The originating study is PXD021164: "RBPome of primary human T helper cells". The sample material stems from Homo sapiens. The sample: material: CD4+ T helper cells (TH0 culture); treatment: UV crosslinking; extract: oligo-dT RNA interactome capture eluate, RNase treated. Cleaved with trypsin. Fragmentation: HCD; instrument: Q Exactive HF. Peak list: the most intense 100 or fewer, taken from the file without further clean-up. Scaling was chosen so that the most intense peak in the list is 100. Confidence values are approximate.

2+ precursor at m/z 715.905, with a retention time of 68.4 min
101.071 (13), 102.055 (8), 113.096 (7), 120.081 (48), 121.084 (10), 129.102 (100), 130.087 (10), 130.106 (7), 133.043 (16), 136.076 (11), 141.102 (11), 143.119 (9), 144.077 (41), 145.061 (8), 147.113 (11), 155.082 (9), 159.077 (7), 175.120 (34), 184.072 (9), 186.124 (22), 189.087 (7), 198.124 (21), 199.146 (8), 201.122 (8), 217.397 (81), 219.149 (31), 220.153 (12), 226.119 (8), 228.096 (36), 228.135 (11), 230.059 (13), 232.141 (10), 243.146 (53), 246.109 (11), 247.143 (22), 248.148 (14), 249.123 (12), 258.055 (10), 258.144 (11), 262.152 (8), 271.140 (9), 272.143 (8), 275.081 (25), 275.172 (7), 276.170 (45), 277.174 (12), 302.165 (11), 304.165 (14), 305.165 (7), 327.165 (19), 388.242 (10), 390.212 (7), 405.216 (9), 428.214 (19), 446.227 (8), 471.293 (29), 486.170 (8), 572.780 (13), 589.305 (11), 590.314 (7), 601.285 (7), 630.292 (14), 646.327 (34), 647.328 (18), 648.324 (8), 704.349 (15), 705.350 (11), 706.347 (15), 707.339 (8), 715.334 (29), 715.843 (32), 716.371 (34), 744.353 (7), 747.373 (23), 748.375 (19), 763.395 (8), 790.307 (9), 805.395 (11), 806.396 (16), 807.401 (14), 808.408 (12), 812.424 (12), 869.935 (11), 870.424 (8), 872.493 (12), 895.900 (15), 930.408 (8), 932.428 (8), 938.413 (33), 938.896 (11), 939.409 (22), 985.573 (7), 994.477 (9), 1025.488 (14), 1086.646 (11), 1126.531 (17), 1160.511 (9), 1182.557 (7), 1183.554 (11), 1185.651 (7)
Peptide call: (+57.02)-STVTLSWKPVQK - doubtful
Ions assigned: 129.102 -> y1-H2O+, 228.096 -> b2-H2O+, 471.293 -> y4+, 327.165 -> b3-H2O+, 428.214 -> b4-H2O+, 101.071 -> immonium Q, 872.493 -> y7+, 147.113 -> y1+, 258.144 -> y2-NH3+, 246.109 -> b2+, 130.087 -> y1-NH3+, 145.061 -> b1+, 446.227 -> b4+, 130.106 -> y1-H2O+ 13C, 275.172 -> y2+